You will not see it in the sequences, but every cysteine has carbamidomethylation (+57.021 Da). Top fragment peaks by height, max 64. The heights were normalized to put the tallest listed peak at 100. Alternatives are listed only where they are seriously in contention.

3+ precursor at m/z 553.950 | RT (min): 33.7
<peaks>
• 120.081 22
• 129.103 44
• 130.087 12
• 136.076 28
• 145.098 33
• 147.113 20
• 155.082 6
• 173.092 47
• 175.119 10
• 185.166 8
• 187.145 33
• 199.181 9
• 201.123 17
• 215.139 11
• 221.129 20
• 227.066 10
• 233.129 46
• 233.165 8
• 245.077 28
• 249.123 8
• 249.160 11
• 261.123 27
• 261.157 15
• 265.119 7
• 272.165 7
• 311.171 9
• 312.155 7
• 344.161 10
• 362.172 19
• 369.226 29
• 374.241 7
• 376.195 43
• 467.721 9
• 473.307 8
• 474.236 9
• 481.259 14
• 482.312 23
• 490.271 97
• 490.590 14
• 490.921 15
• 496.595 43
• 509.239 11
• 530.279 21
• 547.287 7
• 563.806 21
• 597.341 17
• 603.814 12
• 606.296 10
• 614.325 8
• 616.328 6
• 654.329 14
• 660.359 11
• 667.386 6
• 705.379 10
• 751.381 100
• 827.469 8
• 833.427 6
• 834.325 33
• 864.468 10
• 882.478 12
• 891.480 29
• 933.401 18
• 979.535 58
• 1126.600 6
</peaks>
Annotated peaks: 147.11 = y1+; 261.16 = y2+; 374.24 = y3+; 473.31 = y4+; 667.39 = y6+; 882.48 = y9+; 979.54 = y10+; 490.27 = y10++; 1126.60 = y11+; 563.81 = y11++; 614.33 = y12++; 496.60 = y14+++; 530.28 = y15+++; 173.09 = b2+; 129.10 = y1-H2O+; 130.09 = y1-NH3+; 864.47 = y9-H2O+; 481.26 = y10-H2O++; 155.08 = b2-H2O+; 145.10 = a2+; 344.16 = int. TPY-H2O; 362.17 = int. TPY; 509.24 = int. PYTF; 606.30 = int. PYTFP; 120.08 = F immonium; 136.08 = Y immonium
Call: ATPYTFPGGTGHVINK
Conf.: fairly high
Modifications: none
Molecular formula: C76H114N20O22
Bond coverage: 11 of 15
Organism: Homo sapiens

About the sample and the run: Taxon: Homo sapiens. The peptides come from proteins digested with trypsin. Fragmented using HCD.